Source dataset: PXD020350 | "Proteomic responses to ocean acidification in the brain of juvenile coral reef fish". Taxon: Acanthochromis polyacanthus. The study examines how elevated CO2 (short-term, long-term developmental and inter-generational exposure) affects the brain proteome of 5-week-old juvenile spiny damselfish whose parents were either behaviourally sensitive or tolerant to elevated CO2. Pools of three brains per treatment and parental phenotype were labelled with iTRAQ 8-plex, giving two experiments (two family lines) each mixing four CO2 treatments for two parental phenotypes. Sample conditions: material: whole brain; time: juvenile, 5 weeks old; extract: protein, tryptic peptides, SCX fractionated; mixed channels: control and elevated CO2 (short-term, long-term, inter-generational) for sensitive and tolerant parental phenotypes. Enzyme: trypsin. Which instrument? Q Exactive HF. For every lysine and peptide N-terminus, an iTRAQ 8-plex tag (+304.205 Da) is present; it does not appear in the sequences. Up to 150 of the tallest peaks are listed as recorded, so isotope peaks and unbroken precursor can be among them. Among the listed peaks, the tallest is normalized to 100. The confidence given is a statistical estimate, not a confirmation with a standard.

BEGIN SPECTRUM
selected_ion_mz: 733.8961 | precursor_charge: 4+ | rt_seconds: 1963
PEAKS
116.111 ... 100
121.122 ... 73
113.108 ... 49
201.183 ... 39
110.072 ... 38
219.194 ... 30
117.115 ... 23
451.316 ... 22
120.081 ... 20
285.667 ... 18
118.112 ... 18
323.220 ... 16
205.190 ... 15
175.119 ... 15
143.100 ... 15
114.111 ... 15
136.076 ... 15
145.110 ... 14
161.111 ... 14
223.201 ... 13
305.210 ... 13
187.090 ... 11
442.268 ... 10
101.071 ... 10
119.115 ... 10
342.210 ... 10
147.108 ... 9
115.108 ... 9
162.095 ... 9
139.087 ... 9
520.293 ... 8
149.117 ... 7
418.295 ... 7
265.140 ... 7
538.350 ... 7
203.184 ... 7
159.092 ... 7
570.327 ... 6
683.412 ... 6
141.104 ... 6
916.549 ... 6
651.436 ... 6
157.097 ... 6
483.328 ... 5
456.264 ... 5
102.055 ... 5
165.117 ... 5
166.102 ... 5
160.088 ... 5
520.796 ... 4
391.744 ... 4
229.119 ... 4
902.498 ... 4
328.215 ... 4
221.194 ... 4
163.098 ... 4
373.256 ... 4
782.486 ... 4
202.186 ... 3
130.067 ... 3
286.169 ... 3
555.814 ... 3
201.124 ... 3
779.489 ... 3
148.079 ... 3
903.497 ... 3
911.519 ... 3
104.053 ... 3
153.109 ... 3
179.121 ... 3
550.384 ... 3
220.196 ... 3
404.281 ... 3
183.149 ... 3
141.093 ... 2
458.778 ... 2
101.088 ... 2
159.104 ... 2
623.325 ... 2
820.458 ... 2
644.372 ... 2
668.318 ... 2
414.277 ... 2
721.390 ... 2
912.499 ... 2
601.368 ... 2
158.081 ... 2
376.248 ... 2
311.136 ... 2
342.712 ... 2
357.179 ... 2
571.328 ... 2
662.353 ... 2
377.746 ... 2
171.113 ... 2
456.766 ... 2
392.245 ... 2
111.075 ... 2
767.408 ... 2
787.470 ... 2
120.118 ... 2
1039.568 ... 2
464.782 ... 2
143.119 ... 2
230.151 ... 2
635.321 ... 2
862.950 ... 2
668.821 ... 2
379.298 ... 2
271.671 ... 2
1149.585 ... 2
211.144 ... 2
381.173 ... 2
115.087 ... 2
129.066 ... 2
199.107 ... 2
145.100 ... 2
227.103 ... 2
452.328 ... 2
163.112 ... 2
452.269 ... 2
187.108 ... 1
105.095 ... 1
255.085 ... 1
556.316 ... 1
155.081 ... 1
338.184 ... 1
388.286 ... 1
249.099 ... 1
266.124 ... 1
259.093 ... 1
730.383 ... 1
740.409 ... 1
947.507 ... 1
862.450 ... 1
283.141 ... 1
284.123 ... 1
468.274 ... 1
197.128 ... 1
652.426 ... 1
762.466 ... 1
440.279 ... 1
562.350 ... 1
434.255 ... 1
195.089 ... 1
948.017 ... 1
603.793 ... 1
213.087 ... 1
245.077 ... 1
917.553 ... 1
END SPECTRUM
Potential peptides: {"HQIVEQAVEDYAETVHQLSK": "99%"}
Molecular formula: C115[13C]14H206N34[15N]2O41 | Calculated monoisotopic mass: 2931.5552 Da | Precursor error: +0.0 ppm | Matched intensity: 54% | Backbone bonds with an ion: 13 of 19 | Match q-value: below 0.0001 | Observed mass: 2931.555 Da | Order taken from the database: V8-D10, Y11-V15
Fragment annotation: y1 451.316; y2 538.350; y3 651.436; y4 779.489; y5 916.549; y5++ 458.778; y10++ 740.409; b1 442.268; b2 570.327; b2++ 285.667; b3 683.412; b3++ 342.210; b4 782.486; b4++ 391.744; b5 911.519; b5++ 456.264; b6++ 520.293; b7++ 555.814; y4-NH3 762.466; a1 414.277; immonium Q 101.071; immonium E 102.055; immonium H 110.072; immonium Y 136.076; intact tag 305.210; reporter 113.108; reporter 114.111; reporter 115.108; reporter 116.111; reporter 117.115; reporter 118.112; reporter 119.115; reporter 120.118; reporter 121.122; immonium H isotope 111.075; b2++ isotope 286.169; b3++ isotope 342.712; b4++ isotope 392.245; b5++ isotope 456.766; b6++ isotope 520.796; b7++ isotope 556.316; b2 isotope 571.328; y5 isotope 917.553